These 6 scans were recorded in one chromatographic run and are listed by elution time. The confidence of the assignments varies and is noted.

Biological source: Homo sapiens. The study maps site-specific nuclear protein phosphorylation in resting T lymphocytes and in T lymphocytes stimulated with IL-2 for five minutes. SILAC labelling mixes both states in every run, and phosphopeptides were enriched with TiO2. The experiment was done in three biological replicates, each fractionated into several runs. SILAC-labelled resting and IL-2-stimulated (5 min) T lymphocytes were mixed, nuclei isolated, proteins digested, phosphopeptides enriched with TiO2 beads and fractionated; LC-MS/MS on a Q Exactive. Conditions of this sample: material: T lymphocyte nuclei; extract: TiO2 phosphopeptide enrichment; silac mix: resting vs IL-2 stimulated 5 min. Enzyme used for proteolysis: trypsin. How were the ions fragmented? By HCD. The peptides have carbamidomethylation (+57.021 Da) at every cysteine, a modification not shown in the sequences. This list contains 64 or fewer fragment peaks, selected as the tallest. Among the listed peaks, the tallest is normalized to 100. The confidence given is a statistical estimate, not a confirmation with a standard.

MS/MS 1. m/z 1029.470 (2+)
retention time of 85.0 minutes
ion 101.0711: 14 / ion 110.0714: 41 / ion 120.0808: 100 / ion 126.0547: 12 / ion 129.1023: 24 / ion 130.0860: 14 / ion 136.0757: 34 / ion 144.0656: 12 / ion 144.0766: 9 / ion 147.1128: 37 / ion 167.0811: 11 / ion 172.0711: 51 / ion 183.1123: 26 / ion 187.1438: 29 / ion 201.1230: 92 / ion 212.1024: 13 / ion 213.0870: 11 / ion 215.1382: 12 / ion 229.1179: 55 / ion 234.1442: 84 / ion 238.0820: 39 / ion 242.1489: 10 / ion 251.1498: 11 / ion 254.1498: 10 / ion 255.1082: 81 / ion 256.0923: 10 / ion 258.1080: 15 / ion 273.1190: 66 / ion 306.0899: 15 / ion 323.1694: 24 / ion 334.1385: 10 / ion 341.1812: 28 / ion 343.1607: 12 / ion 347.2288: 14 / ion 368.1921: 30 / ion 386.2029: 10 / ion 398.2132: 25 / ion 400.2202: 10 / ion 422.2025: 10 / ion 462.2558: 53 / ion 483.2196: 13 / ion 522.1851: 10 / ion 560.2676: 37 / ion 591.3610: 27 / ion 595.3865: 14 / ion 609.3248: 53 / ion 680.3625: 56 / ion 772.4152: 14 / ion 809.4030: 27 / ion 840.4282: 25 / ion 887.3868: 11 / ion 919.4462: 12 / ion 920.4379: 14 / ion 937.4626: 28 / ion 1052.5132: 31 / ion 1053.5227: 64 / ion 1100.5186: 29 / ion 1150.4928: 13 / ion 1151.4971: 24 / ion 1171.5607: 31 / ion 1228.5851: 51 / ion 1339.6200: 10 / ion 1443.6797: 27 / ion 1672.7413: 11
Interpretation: [+43.0058]-QTIDNSQGAYQEAFDISK 0.99
What each peak is: imm. Q (101.0711), imm. F (120.0808), y1-H2O (129.1023), y1-NH3 (130.0860), imm. Y (136.0757), a1 (144.0766), y1 (147.1128), b1 (172.0711), internal-IS-H2O (183.1123), internal-TI-CO (187.1438), internal-IS (201.1230), internal-TI (215.1382), internal-ID (229.1179), y2 (234.1442), b2-H2O (255.1082), b2-NH3 (256.0923), internal-QE (258.1080), b2 (273.1190), internal-AFD (334.1385), internal-IDN (343.1607), y3 (347.2288), b3-H2O (368.1921), b3 (386.2029), y4 (462.2558), b4-H2O (483.2196), y5 (609.3248), y6 (680.3625), y7 (809.4030), b8 (887.3868), y8-H2O (919.4462), y8-NH3 (920.4379), y8 (937.4626), y9 (1100.5186), y10 (1171.5607), y11 (1228.5851), y12-NH3 (1339.6200), y13 (1443.6797), y15 (1672.7413)

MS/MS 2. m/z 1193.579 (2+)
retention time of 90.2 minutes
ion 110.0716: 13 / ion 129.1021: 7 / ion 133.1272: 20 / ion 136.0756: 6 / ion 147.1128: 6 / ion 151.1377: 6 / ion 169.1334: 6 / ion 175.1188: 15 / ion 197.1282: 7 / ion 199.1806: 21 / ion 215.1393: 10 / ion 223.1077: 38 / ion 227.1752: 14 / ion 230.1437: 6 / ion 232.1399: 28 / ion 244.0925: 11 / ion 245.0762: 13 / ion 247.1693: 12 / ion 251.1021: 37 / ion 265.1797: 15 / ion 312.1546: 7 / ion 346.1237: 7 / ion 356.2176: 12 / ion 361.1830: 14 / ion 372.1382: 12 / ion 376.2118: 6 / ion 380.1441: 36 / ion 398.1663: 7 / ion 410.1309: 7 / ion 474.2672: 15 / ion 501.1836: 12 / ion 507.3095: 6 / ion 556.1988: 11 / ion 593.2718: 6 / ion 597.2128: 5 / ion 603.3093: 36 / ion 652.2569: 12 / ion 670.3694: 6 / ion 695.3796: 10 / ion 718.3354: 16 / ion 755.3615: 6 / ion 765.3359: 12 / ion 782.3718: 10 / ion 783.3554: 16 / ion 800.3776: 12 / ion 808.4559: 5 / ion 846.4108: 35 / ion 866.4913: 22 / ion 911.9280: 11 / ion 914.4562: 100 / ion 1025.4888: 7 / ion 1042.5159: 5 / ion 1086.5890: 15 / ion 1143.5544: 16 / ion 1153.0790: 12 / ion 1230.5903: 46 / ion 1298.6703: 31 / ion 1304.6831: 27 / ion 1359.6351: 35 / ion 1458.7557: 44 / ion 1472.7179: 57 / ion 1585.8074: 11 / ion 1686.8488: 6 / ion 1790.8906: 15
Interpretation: LIENNDTILESTQPVDELEGR with an M+1 precursor 0.60; or LIENN[+0.9840]DTILESTQPVDELEGR 0.15; or LIEN[+0.9840]NDTILESTQPVDELEGR 0.15
What each peak is under the best match: internal-PV-CO (169.1334), y1 (175.1188), internal-PV (197.1282), a2 (199.1806), internal-TI (215.1393), b2 (227.1752), y2 (232.1399), internal-EN (244.0925), internal-DE (245.0762), internal-PVD (312.1546), b3 (356.2176), y3 (361.1830), y4 (474.2672), y5 (603.3093), y6 (718.3354), b7-H2O (782.3718), b7-NH3 (783.3554), b7 (800.3776), y8 (914.4562), y9-NH3 (1025.4888), y9 (1042.5159), y10 (1143.5544), y11 (1230.5903), y12 (1359.6351), y13 (1472.7179), y14 (1585.8074), y15 (1686.8488)

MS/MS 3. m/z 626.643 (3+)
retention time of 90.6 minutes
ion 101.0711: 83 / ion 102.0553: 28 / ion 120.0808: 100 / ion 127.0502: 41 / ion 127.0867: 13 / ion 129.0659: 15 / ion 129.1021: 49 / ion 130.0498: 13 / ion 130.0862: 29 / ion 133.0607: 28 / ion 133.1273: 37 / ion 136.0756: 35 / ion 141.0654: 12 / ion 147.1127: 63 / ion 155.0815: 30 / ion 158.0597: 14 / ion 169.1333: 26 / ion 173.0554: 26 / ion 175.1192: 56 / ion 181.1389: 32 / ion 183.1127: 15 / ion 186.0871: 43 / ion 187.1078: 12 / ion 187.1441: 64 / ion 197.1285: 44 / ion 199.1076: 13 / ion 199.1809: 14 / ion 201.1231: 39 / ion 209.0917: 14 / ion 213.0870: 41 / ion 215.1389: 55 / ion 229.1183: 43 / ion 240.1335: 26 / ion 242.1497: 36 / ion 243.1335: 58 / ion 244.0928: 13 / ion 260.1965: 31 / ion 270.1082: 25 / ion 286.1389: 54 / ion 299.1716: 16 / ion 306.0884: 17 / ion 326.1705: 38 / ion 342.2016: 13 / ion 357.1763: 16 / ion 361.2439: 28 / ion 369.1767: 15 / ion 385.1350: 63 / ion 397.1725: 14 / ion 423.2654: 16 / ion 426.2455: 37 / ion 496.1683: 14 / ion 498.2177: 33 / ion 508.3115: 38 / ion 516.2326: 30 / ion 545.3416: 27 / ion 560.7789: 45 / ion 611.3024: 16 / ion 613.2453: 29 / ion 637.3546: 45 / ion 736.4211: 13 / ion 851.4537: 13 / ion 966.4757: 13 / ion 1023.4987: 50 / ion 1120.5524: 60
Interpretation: GDLETLQPGDDVEFTIK with an M+1 precursor 0.90
What each peak is: imm. Q (101.0711), imm. E (102.0553), imm. F (120.0808), y1-H2O (129.1021), y1-NH3 (130.0862), y1 (147.1127), b2 (173.0554), y2 (260.1965), internal-PGD (270.1082), b3 (286.1389), y3 (361.2439), internal-PGDD (385.1350), b4-H2O (397.1725), b5-H2O (498.2177), y4 (508.3115), b5 (516.2326), y10 2+ (560.7789), b6-H2O (611.3024), internal-PGDDVE (613.2453), y5 (637.3546), y6 (736.4211), y7 (851.4537), y8 (966.4757), y9 (1023.4987), y10 (1120.5524)

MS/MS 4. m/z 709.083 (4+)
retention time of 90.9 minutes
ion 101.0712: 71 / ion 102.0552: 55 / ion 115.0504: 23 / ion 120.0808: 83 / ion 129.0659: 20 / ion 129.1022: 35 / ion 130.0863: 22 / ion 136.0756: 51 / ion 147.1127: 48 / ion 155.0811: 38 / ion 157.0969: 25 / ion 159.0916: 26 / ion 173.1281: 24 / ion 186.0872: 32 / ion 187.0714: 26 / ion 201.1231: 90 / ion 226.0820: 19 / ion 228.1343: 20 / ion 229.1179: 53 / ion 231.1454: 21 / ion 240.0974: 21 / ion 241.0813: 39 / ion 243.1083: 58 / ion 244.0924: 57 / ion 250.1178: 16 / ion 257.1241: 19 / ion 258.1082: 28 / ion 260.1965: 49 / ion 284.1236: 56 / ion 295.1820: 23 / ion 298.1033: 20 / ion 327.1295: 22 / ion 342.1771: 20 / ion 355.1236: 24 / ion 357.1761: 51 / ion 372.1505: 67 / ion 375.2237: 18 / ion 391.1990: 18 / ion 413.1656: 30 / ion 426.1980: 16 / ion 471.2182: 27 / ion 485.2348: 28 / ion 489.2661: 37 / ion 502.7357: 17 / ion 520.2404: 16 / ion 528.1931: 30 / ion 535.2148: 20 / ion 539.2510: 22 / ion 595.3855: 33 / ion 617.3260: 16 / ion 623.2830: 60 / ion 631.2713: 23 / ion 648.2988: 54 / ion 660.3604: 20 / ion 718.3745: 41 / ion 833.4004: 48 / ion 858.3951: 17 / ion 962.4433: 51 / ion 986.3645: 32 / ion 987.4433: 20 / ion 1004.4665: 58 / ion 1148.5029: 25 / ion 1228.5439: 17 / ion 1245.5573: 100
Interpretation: IDQQYLNEIVGGQEPGEEDTQNDLK with an M+1 precursor 0.85; or IDQQYLNEIVGGQ[+0.9840]EPGEEDTQNDLK 0.05
Deamidation and a 13C precursor both add about 1 Da.
What each peak is under the best match: imm. Q (101.0712), imm. E (102.0552), internal-GG (115.0504), y1-H2O (129.1022), y1-NH3 (130.0863), imm. Y (136.0756), y1 (147.1127), internal-PG (155.0811), internal-VG (157.0969), internal-GQ (186.0872), internal-GE (187.0714), a2 (201.1231), internal-LN (228.1343), b2 (229.1179), internal-QE-H2O (240.0974), internal-QN (243.1083), internal-DQ (244.0924), internal-QQ (257.1241), internal-QE (258.1082), y2 (260.1965), internal-EPG (284.1236), internal-VGGQ (342.1771), b3 (357.1761), internal-DQQ (372.1505), y3 (375.2237), internal-YLN (391.1990), internal-EPGE (413.1656), internal-QNDL (471.2182), b4 (485.2348), y4 (489.2661), internal-YLNE (520.2404), internal-PGEED (528.1931), internal-DQQY (535.2148), y5 (617.3260), y11 2+ (623.2830), b5-NH3 (631.2713), b5 (648.2988), y6 (718.3745), y7 (833.4004), y16 2+ (858.3951), y8 (962.4433), b8-NH3 (987.4433), b8 (1004.4665), y10 (1148.5029), y11 (1245.5573)

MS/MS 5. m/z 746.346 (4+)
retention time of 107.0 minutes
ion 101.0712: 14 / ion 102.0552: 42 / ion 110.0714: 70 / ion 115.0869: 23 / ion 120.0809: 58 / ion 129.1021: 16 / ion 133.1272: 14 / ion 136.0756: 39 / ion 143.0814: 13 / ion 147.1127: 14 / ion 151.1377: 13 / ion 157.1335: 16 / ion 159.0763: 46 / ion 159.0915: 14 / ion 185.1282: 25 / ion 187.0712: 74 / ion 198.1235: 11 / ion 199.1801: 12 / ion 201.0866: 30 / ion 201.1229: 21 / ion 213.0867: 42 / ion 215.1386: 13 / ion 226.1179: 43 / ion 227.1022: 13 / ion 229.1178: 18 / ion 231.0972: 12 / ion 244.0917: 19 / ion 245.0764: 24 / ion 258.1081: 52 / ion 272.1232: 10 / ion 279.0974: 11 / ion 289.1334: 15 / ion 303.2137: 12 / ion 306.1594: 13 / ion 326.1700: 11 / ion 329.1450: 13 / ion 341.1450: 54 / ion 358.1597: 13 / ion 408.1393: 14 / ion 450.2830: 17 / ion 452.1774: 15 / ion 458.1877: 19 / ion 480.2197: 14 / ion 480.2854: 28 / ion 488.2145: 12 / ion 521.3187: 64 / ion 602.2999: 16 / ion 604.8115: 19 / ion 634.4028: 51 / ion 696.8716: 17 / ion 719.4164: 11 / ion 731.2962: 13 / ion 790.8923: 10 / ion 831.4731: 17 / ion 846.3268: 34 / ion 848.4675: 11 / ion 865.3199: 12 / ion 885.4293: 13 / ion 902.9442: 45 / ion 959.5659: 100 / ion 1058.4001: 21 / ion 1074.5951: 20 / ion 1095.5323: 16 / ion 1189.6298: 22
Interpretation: DAAAEYDELAEPQDFQDDPDIIAFRK 0.99
What each peak is: imm. Q (101.0712), imm. E (102.0552), internal-AA-CO (115.0869), imm. F (120.0809), y1-H2O (129.1021), imm. Y (136.0756), internal-AA (143.0814), y1 (147.1127), internal-LA-CO (157.1335), a2 (159.0763), internal-LA (185.1282), b2 (187.0712), internal-PQ-CO (198.1235), internal-AE (201.0866), internal-DI-CO (201.1229), internal-DP (213.0867), internal-PQ (226.1179), internal-EP (227.1022), internal-DI (229.1178), internal-QD (244.0917), internal-DE (245.0764), b3 (258.1081), internal-AAE (272.1232), internal-YD (279.0974), y2 (303.2137), internal-PDI (326.1700), b4 (329.1450), internal-PQD (341.1450), internal-DEL (358.1597), internal-EYD (408.1393), y3 (450.2830), b5 (458.1877), y8 2+ (480.2854), internal-PQDF (488.2145), y4 (521.3187), y15 3+ (602.2999), y5 (634.4028), internal-PQDFQD (731.2962), b8 (865.3199), y15 2+ (902.9442), y8 (959.5659), y9 (1074.5951), y10 (1189.6298)

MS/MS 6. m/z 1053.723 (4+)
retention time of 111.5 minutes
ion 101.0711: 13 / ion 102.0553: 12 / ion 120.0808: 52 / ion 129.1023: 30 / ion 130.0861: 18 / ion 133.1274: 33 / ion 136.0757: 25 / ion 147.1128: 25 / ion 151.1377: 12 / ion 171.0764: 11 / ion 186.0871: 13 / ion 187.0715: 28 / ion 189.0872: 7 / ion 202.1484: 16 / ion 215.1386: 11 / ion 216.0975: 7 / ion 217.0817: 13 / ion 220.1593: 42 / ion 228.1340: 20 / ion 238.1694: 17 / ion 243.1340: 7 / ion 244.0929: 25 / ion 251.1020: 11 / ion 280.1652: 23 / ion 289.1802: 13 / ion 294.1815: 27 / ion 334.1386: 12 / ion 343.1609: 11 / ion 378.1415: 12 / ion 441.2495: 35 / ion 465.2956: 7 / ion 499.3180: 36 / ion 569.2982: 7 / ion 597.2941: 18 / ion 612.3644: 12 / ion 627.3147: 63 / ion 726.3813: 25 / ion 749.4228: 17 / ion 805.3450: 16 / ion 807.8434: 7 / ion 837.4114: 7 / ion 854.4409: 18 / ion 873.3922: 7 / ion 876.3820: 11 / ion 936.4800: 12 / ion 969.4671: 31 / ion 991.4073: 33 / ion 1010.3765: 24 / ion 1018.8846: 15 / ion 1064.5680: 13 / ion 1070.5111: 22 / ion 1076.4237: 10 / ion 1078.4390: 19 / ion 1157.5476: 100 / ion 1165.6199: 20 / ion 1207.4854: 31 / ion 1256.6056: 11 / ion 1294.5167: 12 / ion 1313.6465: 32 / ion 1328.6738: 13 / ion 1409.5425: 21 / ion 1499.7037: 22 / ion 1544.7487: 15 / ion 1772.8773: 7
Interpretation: DYGPRTDADSESDNSDNNTIFVQGLGEGVSTDQVGEFFK with an M+1 precursor 0.85
What each peak is: imm. Q (101.0711), imm. E (102.0553), imm. F (120.0808), y1-H2O (129.1023), y1-NH3 (130.0861), imm. Y (136.0757), y1 (147.1128), internal-ST-H2O (171.0764), internal-QG (186.0871), internal-DA (187.0715), internal-ST (189.0872), internal-TI (215.1386), internal-NT (216.0975), internal-TD (217.0817), internal-VQ (228.1340), internal-DQ (244.0929), a2 (251.1020), y2 (294.1815), internal-GEF (334.1386), internal-DQV (343.1609), y3 (441.2495), y5 (627.3147), y6 (726.3813), b7 (805.3450), y7-NH3 (837.4114), y7 (854.4409), b8 (876.3820), y8 (969.4671), b9 (991.4073), b19-H2O 2+ (1018.8846), y9 (1070.5111), b10 (1078.4390), y10 (1157.5476), b11 (1207.4854), y11 (1256.6056), b12 (1294.5167), y12 (1313.6465), b13 (1409.5425), y14 (1499.7037)